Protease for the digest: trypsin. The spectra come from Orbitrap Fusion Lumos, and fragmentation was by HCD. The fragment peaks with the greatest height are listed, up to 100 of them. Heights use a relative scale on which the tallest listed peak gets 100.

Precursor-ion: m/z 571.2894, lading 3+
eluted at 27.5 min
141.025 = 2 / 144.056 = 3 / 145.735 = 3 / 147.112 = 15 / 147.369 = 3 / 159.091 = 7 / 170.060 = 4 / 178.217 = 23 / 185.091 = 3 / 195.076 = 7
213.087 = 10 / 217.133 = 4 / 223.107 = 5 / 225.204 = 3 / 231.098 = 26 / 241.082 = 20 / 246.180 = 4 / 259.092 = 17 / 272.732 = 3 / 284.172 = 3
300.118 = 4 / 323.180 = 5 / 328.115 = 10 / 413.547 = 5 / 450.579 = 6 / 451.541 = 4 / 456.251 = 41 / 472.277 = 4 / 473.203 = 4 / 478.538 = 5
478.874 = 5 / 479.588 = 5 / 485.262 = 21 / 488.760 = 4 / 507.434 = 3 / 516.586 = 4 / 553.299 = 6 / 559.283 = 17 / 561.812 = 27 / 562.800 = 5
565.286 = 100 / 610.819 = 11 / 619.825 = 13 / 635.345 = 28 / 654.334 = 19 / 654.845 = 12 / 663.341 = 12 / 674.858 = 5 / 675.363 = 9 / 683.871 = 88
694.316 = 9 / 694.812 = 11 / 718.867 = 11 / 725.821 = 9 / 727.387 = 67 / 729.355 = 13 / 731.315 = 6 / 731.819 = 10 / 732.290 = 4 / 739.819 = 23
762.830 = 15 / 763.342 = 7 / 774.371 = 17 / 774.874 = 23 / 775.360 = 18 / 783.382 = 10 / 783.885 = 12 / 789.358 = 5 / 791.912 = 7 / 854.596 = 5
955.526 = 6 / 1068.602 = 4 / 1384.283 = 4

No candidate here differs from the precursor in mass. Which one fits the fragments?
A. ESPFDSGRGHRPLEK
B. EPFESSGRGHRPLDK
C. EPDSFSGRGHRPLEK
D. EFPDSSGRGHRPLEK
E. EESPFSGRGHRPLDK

E, peptide EESPFSGRGHRPLDK.

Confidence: confident
Marked peaks: y1 (147.11); int SP (185.09); a2 (231.10); b2-H2O (241.08); b2 (259.09); b3-H2O (328.12); y12^3+ (456.25); y4 (472.28); y13^3+ (485.26); y10-NH3^2+ (553.30); y10^2+ (561.81); p-H2O^3+ (565.29); y11^2+ (635.35); y12-NH3^2+ (675.36); y12^2+ (683.87); y13-NH3^2+ (718.87); y13^2+ (727.39); b14-H2O^2+ (774.37); b14-H2O^2+ isotope (774.87); b14^2+ (783.38); b14^2+ isotope (783.89); y14^2+ (791.91)